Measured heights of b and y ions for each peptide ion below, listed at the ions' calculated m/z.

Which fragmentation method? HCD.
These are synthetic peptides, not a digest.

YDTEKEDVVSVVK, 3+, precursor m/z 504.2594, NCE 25
-----
147.113  60 y1
246.181  60 y2
266.179  40 y5++
279.098  240 b2
345.250  30 y3
380.145  20 b3
432.282  260 y4
441.180  50 b7++
490.714  30 b8++
501.795  110 y9++
509.188  10 b4
531.350  260 y5
566.316  60 y10++
616.840  999 y11++
630.419  50 y6
674.354  909 y12++
745.445  50 y7
874.488  60 y8
881.352  110 b7
980.421  110 b8
1002.583  20 y9
-----

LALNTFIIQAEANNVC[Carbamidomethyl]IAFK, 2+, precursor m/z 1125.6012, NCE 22
-----
294.181  240 y2
365.218  410 y3
478.302  80 y4
638.333  300 y5
660.372  290 b6
773.456  320 b7
851.444  100 y7
886.540  330 b8
965.487  300 y8
1014.598  240 b9
1033.541  190 y18++
1036.524  310 y9
1085.635  250 b10
1165.567  649 y10
1214.678  210 b11
1236.604  639 y11
1285.715  160 b12
1364.663  899 y12
1477.747  999 y13
1590.831  519 y14
1612.869  240 b15
1737.899  190 y15
1772.900  80 b16
1838.947  70 y16
1885.984  90 b17
-----

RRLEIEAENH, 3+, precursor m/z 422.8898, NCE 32
-----
156.077  989 y1
157.108  60 b2++
270.120  130 y2
278.172  310 b4++
334.714  50 b5++
399.235  689 b6++
434.754  290 b7++
470.199  60 y4
499.275  999 b8++
556.296  829 b9++
599.242  50 y5
797.463  60 b6
-----